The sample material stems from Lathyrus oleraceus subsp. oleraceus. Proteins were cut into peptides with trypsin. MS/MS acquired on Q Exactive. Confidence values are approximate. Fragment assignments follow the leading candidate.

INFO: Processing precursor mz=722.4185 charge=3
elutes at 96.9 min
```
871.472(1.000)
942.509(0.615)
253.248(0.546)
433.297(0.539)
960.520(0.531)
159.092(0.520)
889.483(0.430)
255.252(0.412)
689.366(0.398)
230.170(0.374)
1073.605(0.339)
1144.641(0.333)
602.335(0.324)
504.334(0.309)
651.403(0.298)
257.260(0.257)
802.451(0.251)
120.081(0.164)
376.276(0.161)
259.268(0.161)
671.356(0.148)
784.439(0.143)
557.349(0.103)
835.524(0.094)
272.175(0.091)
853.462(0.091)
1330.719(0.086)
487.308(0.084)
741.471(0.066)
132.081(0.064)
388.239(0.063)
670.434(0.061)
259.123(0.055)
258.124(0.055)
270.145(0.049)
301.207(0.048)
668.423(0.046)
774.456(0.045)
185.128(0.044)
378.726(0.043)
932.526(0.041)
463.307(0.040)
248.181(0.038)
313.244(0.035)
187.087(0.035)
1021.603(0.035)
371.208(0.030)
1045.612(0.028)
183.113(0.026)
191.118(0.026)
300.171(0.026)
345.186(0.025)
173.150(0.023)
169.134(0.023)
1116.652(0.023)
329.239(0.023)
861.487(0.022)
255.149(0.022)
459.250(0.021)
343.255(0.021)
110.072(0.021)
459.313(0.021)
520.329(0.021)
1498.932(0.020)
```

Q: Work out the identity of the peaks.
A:
- y1 +K(tmt), 376.276
- y2 +G, 433.297
- y3 +A, 504.334
- y4 +F, 651.403
- y6 +IA, 835.524
- y7 +W, 1021.603
- b1 +(tmt)-A, 301.207
- b2 +S, 388.239
- b3 +V, 487.308
- b4 +D, 602.335
- b5 +S, 689.366
- b6 +L, 802.451
- b7 +S, 889.483
- b8 +A, 960.520
- b9 +L, 1073.605
- b10 +A, 1144.641
- b11 +W, 1330.719
- b5-H2O, 671.356
- b6-H2O, 784.439
- b7-H2O, 871.472
- b8-H2O, 942.509
- a3, 459.313
- a6, 774.456
- a7, 861.487
- a8, 932.526
- a9, 1045.612
- a10, 1116.652
- internal AL, 185.128
- internal AW, 258.124
- internal WI-CO, 272.175
- internal WI, 300.171
- internal LAW, 371.208
- imm F, 120.081
- imm W, 159.092
- intact tag, 230.170

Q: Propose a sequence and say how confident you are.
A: {"(tmt)-ASVDSLSALAWIAFAGK(tmt)": 0.99}

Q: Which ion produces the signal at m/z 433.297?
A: It is y2 at m/z 433.297: the last 2 residues (GK), charge 1+.